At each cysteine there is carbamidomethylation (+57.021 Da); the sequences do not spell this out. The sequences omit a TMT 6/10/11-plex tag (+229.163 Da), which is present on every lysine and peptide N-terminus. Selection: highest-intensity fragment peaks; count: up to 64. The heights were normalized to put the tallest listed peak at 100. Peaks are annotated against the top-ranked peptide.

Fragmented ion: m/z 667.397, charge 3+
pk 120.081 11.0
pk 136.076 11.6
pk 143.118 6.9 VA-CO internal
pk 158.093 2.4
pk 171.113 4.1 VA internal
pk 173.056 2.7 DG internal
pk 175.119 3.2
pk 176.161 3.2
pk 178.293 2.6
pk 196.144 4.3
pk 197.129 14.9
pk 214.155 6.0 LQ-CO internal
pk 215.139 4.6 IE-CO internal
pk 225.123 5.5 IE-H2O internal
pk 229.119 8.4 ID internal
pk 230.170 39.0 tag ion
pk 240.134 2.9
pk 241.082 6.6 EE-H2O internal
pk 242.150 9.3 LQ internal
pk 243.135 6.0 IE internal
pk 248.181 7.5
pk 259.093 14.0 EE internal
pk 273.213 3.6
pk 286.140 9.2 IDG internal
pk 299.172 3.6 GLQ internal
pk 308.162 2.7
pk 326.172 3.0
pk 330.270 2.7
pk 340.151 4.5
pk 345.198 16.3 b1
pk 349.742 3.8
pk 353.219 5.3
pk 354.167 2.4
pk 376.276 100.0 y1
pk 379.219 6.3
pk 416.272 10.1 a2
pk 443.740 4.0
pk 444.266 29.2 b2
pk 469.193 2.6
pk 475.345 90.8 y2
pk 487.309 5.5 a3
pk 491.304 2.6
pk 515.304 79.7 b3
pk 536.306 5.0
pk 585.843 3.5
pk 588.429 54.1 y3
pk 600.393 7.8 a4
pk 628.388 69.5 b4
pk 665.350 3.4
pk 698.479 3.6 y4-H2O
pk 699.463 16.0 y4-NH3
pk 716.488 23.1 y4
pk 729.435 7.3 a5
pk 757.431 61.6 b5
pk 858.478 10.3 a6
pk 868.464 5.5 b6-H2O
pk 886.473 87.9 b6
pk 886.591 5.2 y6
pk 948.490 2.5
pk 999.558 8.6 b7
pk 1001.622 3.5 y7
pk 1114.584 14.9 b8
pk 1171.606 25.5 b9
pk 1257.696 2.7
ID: DVAIEEIDGLQLVK (confidence 0.99)
Mods: only the fixed ones
Molecular formula: C84[13C]8H156N18[15N]2O28
Intensity explained: 87%
Bonds covered: 13 of 13
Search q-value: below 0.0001
From protein: Voltage-dependent calcium channel subunit alpha-2/delta-3 (Cacna2d3, Q9Z1L5)
Measured neutral mass: 1999.169 Da

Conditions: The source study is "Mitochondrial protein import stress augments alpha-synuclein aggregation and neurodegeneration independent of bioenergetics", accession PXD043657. In terms of species, the sample is from Mus musculus. Conditions of this sample: material: spinal cord, Triton X-100 insoluble fraction; extract: 0.5% Triton X-100 insoluble fraction. The peptides result from digestion with trypsin. Data acquired on Orbitrap Fusion Lumos.